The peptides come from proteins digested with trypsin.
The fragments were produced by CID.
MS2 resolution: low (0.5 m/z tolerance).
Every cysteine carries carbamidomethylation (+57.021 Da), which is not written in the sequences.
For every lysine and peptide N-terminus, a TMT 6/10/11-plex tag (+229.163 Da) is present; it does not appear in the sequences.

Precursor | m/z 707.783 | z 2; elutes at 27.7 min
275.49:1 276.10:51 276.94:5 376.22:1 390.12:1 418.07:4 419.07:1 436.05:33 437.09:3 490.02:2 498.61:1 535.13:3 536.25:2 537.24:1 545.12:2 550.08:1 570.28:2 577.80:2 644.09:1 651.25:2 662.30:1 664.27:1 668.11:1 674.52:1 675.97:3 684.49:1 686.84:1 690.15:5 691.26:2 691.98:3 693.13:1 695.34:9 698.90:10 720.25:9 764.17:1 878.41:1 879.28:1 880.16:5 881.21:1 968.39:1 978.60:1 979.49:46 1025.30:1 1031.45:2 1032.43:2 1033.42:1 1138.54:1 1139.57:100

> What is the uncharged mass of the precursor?
1413.551 Da, obtained as 2 × (m/z − 1.00728).

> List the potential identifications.
CCGLCVCPC (firm)

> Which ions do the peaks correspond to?
b7 1139.57, y2 276.10, b6 979.49, y3 436.05, prec-H2O^2+ 698.90, y5 695.34, b4 720.25, b5 880.16, y3-H2O 418.07, y3 iso1 437.09, y4 535.13, y3-H2O iso1 419.07, b5 iso1 881.21

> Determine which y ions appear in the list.
y2, y3, y4 and y5.

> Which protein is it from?
Synaptosomal-associated protein 23 (SNAP23, O00161), residues 79 to 87.

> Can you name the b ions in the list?
b4, b5, b6 and b7.